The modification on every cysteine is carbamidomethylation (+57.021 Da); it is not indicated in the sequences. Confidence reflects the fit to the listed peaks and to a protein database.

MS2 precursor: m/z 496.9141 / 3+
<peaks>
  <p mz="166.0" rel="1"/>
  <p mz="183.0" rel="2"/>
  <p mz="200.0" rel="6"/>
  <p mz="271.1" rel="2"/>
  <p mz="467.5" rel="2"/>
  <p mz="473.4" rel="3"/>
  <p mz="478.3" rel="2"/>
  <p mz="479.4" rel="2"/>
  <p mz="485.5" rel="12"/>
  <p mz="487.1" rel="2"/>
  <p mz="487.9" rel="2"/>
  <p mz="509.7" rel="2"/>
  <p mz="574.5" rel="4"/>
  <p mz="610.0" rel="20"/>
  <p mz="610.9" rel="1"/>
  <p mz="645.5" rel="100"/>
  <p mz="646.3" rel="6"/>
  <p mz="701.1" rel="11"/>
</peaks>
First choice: AQAAETAEGIDKER
Probability correct: 90%
Elemental formula: C60H101N19O25
Monoisotopic mass: 1487.7216 Da
Precursor mass error: -0.8 ppm
Share of listed intensity explained: 76%
Bonds covered: 4 of 13
Source protein: ATP synthase epsilon chain (atpC, P37812)
Location: 79-92
Measured neutral mass: 1487.720 Da
Residues the ladder does not order: E5-R14
Annotation: 183.0 -> b2-NH3, 200.0 -> b2, 271.1 -> b3, 473.4 -> y13+++, 574.5 -> y10++, 610.0 -> y11++, 645.5 -> y12++

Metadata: Organism: Bacillus subtilis subsp. subtilis str. 168. Experimental condition: strain: 168 trp+; material: cells (intracellular proteins); extract: Arg-C digest; method: LTQ Orbitrap Elite, CID. Fragmentation | CID. Fragment tolerance: 0.5 m/z.